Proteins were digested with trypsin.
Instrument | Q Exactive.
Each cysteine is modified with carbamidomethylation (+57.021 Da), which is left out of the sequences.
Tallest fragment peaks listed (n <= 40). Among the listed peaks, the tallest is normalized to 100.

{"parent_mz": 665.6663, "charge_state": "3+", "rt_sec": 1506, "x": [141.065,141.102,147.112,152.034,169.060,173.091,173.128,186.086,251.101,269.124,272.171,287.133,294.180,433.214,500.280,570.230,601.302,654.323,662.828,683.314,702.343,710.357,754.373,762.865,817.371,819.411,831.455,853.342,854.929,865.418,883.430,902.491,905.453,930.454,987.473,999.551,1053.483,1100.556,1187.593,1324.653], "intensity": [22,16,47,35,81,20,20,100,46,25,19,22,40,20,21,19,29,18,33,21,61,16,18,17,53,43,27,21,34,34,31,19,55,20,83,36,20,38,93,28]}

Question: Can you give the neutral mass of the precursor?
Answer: The neutral mass is 1993.977 Da, from (m/z − 1.00728) × 3.

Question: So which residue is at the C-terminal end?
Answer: K (lysine).

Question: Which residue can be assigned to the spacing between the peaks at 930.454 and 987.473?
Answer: Here the gap is 57.019, a match for glycine (G) with its residue mass of 57.021.

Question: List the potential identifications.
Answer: {"GQTALEAHSLGLDTGSYFK": 0.99}

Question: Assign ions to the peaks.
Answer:
| m/z | ion |
|---|---|
| 147.112 | y(1) |
| 294.180 | y(2) |
| 601.302 | y(5) |
| 702.343 | y(6) |
| 817.371 | y(7) |
| 930.454 | y(8) |
| 987.473 | y(9) |
| 1100.556 | y(10) |
| 1187.593 | y(11) |
| 1324.653 | y(12) |
| 662.828 | y(12)++ |
| 762.865 | y(14)++ |
| 819.411 | y(15)++ |
| 854.929 | y(16)++ |
| 905.453 | y(17)++ |
| 186.086 | b(2) |
| 287.133 | b(3) |
| 169.060 | b(2)-NH3 |
| 269.124 | b(3)-H2O |
| 173.091 | internal TA |
| 251.101 | internal SY |

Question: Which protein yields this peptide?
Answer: Terpene cyclase/mutase family member (LSS, A0A8C0TB38), residues 48 to 66; the same sequence is also encoded elsewhere (other genes: 1).